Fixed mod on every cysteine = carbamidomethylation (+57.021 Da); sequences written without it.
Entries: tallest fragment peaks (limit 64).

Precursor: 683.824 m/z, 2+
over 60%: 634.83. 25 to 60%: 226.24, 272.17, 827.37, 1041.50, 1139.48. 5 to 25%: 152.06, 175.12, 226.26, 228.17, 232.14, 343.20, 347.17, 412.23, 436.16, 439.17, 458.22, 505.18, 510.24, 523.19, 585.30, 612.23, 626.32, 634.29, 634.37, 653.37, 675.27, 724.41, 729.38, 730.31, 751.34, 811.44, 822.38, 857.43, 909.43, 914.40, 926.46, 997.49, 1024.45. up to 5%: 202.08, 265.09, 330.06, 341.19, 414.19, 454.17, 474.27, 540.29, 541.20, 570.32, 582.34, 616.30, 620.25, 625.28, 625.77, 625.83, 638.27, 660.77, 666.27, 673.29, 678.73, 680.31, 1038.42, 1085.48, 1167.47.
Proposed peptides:
- VKDDSALQAS(+79.97)PR [firm]
PTMs: phosphorylation on S10; Chemical formula: C53H92N17O23P; Intensity explained: 57%; Backbone bonds with an ion: 11 of 11; Observed mass: 1365.633 Da; Residues whose order the peaks leave open: none
Explained peaks: 634.83 p-H3PO4 2+; 272.17 y2; 1041.50 y10-H3PO4; 1139.48 y10; 585.30 y11-H3PO4 2+; 997.49 b10-H3PO4; 634.29 y11 2+; 228.17 b2; 811.44 y8-H3PO4; 751.34 y6; 412.23 y4-H3PO4; 926.46 y9-H3PO4; 458.22 b4; 439.17 y3; 1024.45 y9; 343.20 b3; 724.41 y7-H3PO4; 175.12 y1; 653.37 y6-H3PO4; 909.43 y8; 822.38 y7; 729.38 b7; 857.43 b8; 540.29 y5-H3PO4; 616.30 b6; 625.77 y11-NH3 2+; 638.27 y5; 341.19 y3-H3PO4; 620.25 y5-H2O; 625.28 y11-H2O 2+

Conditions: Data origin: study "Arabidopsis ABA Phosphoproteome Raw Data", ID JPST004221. Taxonomy: Arabidopsis thaliana. Experimental condition: strain: Col-0; genotype: wild type; material: shoot; treatment: abscisic acid (ABA); dose: 50 µM; time: 90 min; extract: phosphopeptide enrichment (HAMMOC). The digest was prepared with trypsin. Data were collected with HCD fragmentation on Q Exactive.